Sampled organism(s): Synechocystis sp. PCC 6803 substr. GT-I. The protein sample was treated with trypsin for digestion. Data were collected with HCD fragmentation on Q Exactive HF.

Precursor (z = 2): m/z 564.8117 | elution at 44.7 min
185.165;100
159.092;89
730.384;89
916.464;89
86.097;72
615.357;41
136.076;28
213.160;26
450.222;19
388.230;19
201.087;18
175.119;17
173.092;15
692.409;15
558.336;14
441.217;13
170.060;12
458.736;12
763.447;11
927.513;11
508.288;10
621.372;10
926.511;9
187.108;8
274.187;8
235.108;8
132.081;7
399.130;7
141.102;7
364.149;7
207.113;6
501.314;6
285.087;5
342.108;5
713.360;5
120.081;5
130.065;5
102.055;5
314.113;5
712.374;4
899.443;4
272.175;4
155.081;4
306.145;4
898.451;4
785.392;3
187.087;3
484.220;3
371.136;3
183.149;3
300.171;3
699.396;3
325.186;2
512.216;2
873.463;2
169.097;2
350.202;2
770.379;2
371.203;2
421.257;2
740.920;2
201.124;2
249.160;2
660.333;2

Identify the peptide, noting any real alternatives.
1. VIWN(+0.98)GGLNVR (0.99)

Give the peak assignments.
immonium L/I 86.097; immonium W 159.092; y(1) 175.119; a(2) 185.165; b(2) 213.160; IW-28 internal 272.175; y(2) 274.187; IW internal 300.171; y(3)-17 371.203; y(3) 388.230; y(8)-17(2+) 450.222; y(8)(2+) 458.736; y(4) 501.314; y(5) 558.336; y(6) 615.357; y(7)-17 713.360; y(7) 730.384; y(8)-17 899.443; y(8) 916.464

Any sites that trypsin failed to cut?
Zero missed sites.

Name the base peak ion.
It is a(2) at m/z 185.165: the first 2 residues (VI), charge 1+, minus CO.